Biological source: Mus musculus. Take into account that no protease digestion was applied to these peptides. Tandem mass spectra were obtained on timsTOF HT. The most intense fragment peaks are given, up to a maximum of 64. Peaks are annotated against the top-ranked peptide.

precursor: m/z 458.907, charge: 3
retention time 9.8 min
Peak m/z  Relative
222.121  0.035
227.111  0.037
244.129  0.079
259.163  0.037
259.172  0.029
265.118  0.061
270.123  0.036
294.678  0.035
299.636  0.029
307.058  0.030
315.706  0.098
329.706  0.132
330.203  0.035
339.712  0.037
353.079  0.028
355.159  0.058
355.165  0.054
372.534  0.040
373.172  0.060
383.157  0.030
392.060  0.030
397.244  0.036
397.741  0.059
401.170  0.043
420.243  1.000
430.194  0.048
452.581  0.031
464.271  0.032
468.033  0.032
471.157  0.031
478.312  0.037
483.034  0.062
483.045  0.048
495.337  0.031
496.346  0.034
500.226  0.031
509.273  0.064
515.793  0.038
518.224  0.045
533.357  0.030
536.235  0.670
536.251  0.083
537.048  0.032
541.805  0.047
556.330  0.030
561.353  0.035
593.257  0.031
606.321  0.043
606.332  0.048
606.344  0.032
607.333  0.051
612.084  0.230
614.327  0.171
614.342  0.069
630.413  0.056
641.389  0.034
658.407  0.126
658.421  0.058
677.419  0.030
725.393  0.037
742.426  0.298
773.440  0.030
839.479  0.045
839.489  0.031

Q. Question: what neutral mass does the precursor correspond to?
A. 1373.699 Da; that is (m/z − 1.00728) times 3.

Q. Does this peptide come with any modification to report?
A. None.

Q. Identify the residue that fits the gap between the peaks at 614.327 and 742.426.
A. Delta = 128.099; match: lysine (K) (residue mass 128.095).

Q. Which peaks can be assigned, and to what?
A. 614.327 is y4 | 742.426 is y5 +K | 839.479 is y6 +P | 420.243 is y6++ | 541.805 is y8++ +KD | 606.321 is y9++ +E | 536.235 is b4 | 515.793 is b8++ | 725.393 is y5-NH3 | 518.224 is b4-H2O | 265.118 is a2 | 244.129 is internal-KD | 355.159 is internal-EKD-H2O | 373.172 is internal-EKD | 561.353 is internal-KRIY | 658.407 is internal-PKRIY

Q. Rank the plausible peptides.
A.
#1 YEKDPKRIYY (prob. 0.99)

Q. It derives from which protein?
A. Glycogen phosphorylase, muscle form (Pygm, Q9WUB3), residues 76 to 85 (not unique: other genes encoding it, 1).

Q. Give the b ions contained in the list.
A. b4 and b8.

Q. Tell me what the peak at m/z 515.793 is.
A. m/z: 515.793 | Ion: b8++ | Description: the first 8 residues (YEKDPKRI), charge 2+

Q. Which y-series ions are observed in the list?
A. y4, y5, y6, y8 and y9.